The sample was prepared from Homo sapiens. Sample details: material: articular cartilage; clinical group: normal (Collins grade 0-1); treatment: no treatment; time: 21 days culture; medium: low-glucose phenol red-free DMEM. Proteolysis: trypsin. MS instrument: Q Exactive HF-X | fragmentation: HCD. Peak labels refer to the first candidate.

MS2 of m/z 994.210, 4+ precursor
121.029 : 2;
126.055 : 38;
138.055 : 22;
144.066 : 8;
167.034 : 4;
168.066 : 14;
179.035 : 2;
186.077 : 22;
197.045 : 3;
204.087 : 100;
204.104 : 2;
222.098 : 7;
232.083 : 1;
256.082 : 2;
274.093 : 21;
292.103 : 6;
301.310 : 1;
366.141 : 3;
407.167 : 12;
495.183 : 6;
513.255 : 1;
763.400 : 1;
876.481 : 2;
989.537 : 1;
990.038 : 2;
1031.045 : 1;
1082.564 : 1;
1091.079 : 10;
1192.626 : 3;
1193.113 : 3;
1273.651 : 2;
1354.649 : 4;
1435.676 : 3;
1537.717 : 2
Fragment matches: none
Ranked matches: none found